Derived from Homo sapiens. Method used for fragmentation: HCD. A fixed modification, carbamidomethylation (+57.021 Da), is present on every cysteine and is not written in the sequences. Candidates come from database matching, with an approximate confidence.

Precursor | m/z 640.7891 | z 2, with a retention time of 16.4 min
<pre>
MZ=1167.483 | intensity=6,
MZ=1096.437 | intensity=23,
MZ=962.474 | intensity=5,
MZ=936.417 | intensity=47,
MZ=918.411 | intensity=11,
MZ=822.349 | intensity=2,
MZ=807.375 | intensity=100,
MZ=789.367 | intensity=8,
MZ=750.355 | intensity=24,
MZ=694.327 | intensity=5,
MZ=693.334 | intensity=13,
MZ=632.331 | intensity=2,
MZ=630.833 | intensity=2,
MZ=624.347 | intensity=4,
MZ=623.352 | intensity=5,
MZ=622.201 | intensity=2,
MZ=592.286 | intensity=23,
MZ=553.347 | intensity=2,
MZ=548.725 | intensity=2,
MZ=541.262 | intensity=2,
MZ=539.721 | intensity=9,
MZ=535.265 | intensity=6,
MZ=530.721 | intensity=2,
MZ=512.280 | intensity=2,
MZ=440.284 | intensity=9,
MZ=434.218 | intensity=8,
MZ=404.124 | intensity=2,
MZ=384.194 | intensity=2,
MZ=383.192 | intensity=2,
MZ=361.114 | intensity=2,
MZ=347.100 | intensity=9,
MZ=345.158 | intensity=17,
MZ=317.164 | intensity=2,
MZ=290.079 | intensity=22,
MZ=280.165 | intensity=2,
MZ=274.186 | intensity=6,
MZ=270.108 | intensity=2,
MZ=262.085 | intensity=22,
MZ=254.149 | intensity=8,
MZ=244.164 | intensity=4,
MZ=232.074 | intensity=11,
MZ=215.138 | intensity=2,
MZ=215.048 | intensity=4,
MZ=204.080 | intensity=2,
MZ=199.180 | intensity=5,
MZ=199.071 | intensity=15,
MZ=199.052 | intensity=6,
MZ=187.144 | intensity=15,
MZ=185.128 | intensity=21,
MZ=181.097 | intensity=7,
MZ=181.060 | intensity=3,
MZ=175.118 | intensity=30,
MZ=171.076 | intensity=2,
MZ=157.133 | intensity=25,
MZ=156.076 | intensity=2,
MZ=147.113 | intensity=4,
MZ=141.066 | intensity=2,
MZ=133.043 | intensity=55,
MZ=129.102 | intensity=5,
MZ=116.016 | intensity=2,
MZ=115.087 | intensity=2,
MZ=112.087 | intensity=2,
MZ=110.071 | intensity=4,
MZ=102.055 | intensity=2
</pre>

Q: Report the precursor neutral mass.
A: The value is 1279.564 Da, the product of (m/z − 1.00728) and 2.

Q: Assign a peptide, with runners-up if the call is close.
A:
1. LACEGGTGTCVR (prob. 99%)

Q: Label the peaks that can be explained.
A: [(175.12, "y1"), (274.19, "y2"), (434.22, "y3"), (535.27, "y4"), (592.29, "y5"), (693.33, "y6"), (750.36, "y7"), (807.38, "y8"), (936.42, "y9"), (548.73, "y10(2+)"), (1167.48, "y11"), (185.13, "b2"), (345.16, "b3"), (789.37, "y8-H2O"), (918.41, "y9-H2O"), (539.72, "y10-H2O(2+)"), (157.13, "a2"), (317.16, "a3"), (204.08, "internal AC-CO"), (232.07, "internal AC"), (262.09, "internal TC"), (290.08, "internal CE"), (347.10, "internal CEG"), (361.11, "internal ACE"), (404.12, "internal CEGG"), (102.06, "imm E"), (112.09, "imm R-NH3"), (133.04, "imm C(cam)")]

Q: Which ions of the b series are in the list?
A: b2 and b3.

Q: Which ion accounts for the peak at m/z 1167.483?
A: m/z 1167.483, ion y11, the last 11 residues (ACEGGTGTCVR), charge 1+.

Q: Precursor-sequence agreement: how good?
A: The mass error is -1.0 ppm, as the calculated m/z is 640.7897.